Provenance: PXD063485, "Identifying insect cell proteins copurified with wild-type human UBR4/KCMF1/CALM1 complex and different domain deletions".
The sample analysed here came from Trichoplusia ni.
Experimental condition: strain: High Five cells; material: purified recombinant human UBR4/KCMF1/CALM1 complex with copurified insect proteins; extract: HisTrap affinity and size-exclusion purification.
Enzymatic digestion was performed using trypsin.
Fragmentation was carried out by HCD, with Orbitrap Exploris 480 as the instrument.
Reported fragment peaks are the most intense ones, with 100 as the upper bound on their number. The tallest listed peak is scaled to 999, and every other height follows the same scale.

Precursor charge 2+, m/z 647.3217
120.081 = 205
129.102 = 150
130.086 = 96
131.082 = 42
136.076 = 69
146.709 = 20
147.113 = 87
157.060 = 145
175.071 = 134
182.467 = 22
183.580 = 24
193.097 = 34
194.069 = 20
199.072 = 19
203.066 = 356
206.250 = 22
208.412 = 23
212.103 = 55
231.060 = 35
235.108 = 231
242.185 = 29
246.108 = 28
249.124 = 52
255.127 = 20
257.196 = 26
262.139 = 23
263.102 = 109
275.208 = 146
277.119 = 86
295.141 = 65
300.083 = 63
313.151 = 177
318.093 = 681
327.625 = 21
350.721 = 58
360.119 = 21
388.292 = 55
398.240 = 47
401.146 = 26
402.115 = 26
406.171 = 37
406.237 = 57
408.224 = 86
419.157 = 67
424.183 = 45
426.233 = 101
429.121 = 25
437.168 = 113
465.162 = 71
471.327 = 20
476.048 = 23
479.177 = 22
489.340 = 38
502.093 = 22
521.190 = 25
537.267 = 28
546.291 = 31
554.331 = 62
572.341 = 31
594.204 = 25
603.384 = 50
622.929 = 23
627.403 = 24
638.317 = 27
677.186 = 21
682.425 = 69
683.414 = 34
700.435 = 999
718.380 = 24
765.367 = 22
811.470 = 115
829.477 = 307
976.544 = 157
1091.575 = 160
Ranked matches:
- SDDFEPNTIKK, 99%
Chemical formula: C56H88N14O21; Theoretical neutral mass: 1292.6248 Da; Precursor mass error: +3.1 ppm; Bonds covered: 9 of 10; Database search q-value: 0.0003; Protein match: Kinesin-like protein KIF20B isoform X1 (LOC113499871, A0A7E5W7P1); Residues: 1120-1130; Organism: Trichoplusia ni; Peptide ends: one end was not made by the enzyme
Peak assignments: 147.11 (y1); 275.21 (y2); 388.29 (y3); 489.34 (y4); 603.38 (y5); 700.44 (y6); 350.72 (y6^2); 829.48 (y7); 976.54 (y8); 1091.58 (y9); 546.29 (y9^2); 203.07 (b2); 318.09 (b3); 465.16 (b4); 594.20 (b5); 129.10 (y1-H2O); 130.09 (y1-NH3); 257.20 (y2-H2O); 471.33 (y4-H2O); 682.43 (y6-H2O); 683.41 (y6-NH3); 811.47 (y7-H2O); 406.24 (y7-H2O^2); 300.08 (b3-H2O); 175.07 (a2); 437.17 (a4); 638.32 (prec-H2O^2); 212.10 (int(PN)); 231.06 (int(DD)); 235.11 (int(DF-CO)); 242.19 (int(IK)); 249.12 (int(FE-CO)); 263.10 (int(DF)); 277.12 (int(FE)); 295.14 (int(PNT-H2O)); 313.15 (int(PNT)); 426.23 (int(PNTI)); 554.33 (int(PNTIK)); 120.08 (immonium F)